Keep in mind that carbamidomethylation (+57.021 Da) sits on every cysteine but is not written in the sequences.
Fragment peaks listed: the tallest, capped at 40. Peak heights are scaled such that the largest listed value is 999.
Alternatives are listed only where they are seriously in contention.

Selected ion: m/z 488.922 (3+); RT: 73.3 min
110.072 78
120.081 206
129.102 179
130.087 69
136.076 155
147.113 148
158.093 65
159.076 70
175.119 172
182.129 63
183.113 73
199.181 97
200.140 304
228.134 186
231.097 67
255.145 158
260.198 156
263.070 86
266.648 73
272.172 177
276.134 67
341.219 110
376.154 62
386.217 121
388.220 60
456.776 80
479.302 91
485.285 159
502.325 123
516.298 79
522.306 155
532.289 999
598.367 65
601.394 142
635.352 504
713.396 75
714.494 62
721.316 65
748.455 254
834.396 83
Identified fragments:
- immonium F, 120.081
- immonium Y, 136.076
- y1-NH3, 158.093
- y1, 175.119
- b2, 231.097
- y2-NH3, 255.145
- y4 2+, 266.648
- y2, 272.172
- y4, 532.289
- b6, 721.316
- b7, 834.396
Possible identities:
* TEFQTNLVPYPR (0.99)
Monoisotopic mass: 1463.7409 Da; Share of listed intensity explained: 37%; Neutral mass: 1463.744 Da; Cleavage: one end was not made by the enzyme

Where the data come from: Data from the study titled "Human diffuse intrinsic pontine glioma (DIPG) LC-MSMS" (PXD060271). The sample was taken from Homo sapiens. The study examines how H3.3K27M oncohistones drive CREB5/ID1 expression to sustain stem-like states in diffuse intrinsic pontine glioma (DIPG) cells, and how CREB5 works with the chromatin remodeler BRG1. This dataset is an anti-Flag immunoprecipitation mass spectrometry experiment in DIPG cells, comparing a Flag-tagged bait with an empty vector control. The sample: material: cells; extract: anti-Flag immunoprecipitation. Protease used: trypsin. Measured on Q Exactive HF (HCD).